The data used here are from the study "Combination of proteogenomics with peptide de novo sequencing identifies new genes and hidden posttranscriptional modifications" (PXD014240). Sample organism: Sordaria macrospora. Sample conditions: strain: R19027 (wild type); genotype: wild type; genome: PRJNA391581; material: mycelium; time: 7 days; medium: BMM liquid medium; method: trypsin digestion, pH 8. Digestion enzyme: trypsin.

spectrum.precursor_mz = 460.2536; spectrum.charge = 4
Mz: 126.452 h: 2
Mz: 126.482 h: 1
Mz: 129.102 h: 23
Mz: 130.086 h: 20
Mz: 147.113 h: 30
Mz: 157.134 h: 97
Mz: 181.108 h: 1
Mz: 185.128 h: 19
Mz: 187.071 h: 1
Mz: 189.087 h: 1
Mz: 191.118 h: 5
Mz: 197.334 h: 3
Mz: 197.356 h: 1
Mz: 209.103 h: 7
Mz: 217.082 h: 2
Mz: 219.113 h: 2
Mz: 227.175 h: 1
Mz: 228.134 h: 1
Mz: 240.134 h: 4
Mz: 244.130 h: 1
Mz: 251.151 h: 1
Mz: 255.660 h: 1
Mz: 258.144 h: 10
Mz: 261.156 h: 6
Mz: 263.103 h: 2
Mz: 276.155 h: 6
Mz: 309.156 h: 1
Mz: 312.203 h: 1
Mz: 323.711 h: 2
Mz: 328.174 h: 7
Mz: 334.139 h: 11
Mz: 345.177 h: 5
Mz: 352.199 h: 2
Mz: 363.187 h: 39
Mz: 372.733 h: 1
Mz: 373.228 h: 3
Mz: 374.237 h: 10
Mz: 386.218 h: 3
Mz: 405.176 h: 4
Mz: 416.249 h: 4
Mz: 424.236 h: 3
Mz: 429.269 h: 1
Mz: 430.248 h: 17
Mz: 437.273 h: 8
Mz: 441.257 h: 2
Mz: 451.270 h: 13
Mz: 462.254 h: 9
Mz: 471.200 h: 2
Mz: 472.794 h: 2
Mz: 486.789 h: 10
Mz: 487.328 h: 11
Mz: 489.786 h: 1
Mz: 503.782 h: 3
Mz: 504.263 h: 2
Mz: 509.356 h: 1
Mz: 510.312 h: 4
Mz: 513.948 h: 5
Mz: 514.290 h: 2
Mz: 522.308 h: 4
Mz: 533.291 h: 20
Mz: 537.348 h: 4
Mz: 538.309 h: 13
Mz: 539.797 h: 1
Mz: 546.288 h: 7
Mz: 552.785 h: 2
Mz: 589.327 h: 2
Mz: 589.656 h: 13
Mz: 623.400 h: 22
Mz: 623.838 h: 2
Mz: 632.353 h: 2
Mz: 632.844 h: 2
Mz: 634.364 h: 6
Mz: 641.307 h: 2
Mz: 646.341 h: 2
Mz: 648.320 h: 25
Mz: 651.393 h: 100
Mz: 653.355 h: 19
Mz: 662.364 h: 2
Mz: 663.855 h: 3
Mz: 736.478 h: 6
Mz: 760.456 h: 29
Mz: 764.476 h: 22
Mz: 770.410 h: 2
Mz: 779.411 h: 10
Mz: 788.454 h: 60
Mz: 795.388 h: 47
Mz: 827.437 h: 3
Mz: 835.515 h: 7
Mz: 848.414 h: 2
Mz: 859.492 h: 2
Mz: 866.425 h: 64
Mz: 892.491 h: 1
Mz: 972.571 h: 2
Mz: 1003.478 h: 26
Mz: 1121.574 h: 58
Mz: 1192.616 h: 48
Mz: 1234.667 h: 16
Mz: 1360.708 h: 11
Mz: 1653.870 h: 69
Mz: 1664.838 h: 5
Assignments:
147.113 y1 +K
276.155 y2 +E
363.187 y3 +S
462.254 y4 +V
533.291 y5 +A
648.320 y6 +D
795.388 y7 +F
866.425 y8 +A
1003.478 y9 +H
663.855 y12++ +PLL
770.410 y14++ +GR
513.948 y14+++
1653.870 y15 +N
827.437 y15++
589.656 y16+++ +L
185.128 b2 +AL
835.515 b8
972.571 b9 +H
486.789 b9++
522.308 b10++ +A
653.355 b12++ +FD
129.102 y1-H2O
130.086 y1-NH3
258.144 y2-H2O
345.177 y3-H2O
848.414 y8-H2O
157.134 a2
181.108 int. HA-CO
187.071 int. DA
189.087 int. SE-CO
191.118 int. AF-CO
209.103 int. HA
217.082 int. SE
219.113 int. AF
227.175 int. LL
228.134 int. LN
251.151 int. LH
263.103 int. FD
328.174 int. NGR
334.139 int. AFD
405.176 int. AFDA
441.257 int. LNGR
471.200 int. HAFD
Candidate: ALNGRPLLHAFDAVSEK (99%)
Elemental formula: C82H132N24O24; Monoisotopic mass: 1836.9846 Da; Intensity explained: 53%; Cleavages seen: 13 of 16; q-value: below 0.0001; Protein match: Enoyl reductase (ER) domain-containing protein (SMACR_06438, A0A8S8ZKD0); Residues: 219-235; Protein's organism: Sordaria macrospora